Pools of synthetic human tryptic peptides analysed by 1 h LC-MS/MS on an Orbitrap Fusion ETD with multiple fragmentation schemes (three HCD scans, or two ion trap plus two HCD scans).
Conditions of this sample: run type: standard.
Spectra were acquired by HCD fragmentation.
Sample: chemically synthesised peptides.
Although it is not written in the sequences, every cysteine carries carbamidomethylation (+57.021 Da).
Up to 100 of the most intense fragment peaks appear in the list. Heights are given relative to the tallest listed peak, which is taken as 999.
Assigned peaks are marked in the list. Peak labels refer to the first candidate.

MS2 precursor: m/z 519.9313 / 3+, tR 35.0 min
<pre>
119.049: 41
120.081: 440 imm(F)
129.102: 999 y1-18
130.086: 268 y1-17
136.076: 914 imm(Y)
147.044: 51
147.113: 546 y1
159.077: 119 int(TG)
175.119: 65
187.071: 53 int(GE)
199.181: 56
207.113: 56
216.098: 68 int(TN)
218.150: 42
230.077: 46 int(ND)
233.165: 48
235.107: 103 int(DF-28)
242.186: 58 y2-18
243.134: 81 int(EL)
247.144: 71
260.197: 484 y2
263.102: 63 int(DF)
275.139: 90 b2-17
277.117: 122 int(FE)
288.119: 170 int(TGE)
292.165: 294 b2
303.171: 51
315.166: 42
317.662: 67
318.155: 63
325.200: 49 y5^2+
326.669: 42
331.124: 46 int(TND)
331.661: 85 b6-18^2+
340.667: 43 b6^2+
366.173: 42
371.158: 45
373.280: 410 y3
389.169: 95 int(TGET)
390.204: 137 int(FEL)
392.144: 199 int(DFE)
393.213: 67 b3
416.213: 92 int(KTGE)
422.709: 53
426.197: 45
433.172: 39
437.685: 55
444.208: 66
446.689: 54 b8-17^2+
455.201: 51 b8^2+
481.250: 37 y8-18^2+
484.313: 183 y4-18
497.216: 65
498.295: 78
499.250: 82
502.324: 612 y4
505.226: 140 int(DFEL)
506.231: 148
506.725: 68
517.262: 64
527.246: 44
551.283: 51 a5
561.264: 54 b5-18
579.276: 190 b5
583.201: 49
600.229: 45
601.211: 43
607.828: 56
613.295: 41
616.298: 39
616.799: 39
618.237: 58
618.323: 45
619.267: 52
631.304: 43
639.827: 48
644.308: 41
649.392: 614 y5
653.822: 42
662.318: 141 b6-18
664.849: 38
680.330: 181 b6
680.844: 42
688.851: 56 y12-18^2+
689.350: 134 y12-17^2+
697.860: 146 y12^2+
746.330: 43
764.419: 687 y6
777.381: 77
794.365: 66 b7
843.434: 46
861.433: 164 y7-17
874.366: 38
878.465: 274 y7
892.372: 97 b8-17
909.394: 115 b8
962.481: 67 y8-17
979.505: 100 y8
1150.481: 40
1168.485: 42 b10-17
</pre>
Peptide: YKTGETNDFELLK 99%
Modified residues: none
Molecular formula: C70H108N16O24
Theoretical neutral mass: 1556.7722 Da
Backbone bonds with an ion: 11 of 12
Precursor neutral mass: 1556.772 Da